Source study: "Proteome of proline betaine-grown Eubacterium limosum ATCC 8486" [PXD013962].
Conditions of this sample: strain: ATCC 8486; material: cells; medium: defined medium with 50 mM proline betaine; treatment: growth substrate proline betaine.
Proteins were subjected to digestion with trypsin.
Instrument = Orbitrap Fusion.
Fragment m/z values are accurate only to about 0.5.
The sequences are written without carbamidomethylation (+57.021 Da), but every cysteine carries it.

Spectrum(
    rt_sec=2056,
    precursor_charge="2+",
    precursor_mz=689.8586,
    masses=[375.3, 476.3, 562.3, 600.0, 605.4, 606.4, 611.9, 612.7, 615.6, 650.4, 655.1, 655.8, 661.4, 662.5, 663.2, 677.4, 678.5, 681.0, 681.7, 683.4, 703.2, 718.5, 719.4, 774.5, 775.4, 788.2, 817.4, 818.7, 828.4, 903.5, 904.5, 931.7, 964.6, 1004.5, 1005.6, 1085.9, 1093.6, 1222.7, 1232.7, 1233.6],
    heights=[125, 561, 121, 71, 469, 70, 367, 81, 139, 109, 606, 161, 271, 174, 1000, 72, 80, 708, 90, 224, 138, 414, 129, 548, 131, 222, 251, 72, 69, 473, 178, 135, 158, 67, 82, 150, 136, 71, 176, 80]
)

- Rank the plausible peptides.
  {"GVEEFVLETVEK": "firm"}

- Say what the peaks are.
  m/z 375.3: y3
m/z 476.3: y4
m/z 562.3: b5
m/z 605.4: y5
m/z 606.4: y5 isotope
m/z 611.9: y10²⁺
m/z 661.4: b6
m/z 681.0: precursor-H2O²⁺
m/z 718.5: y6
m/z 719.4: y6 isotope
m/z 774.5: b7
m/z 775.4: b7 isotope
m/z 817.4: y7
m/z 903.5: b8
m/z 904.5: b8 isotope
m/z 964.6: y8
m/z 1004.5: b9
m/z 1093.6: y9
m/z 1222.7: y10
m/z 1232.7: b11
m/z 1233.6: b11 isotope

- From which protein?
  Fumarate hydratase (PTZ04_02100, A0ABT5UM97), residues 166 to 177 (other genes whose proteins hold it: 2).

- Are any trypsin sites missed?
  None.